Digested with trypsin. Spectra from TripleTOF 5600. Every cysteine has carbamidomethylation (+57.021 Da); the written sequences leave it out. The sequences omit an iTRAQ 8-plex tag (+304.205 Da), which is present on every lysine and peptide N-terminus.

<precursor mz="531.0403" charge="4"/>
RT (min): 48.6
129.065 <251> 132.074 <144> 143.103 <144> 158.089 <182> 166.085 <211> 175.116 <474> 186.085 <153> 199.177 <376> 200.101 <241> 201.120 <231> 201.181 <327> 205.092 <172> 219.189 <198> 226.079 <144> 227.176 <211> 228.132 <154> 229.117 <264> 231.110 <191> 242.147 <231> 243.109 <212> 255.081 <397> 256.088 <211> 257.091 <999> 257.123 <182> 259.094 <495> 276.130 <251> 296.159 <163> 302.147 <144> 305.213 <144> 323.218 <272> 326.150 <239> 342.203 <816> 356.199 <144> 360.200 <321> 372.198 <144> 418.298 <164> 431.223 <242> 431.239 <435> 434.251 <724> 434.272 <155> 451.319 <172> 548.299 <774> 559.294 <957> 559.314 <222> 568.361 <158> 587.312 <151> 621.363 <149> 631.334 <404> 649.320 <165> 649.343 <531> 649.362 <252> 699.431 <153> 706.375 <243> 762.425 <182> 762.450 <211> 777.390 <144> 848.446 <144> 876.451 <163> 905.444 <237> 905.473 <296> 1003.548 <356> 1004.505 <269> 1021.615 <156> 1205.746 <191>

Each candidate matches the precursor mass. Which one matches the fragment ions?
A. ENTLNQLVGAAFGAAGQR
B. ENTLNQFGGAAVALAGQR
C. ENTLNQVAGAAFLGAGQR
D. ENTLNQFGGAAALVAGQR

Candidate A. b and y ions matched: 13 for A, 8 for B, 8 for C and 8 for D.

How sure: 99%
Explained peaks:
175.116 y1
360.200 y3
431.239 y4
559.294 y6
706.375 y7
777.390 y8
848.446 y9
905.473 y10
559.314 y12^2
434.251 b1
548.299 b2
649.343 b3
762.425 b4
631.334 b3-H2O
621.363 a3
200.101 internal GAA
228.132 internal VGA
257.123 internal AGQ
305.213 intact tag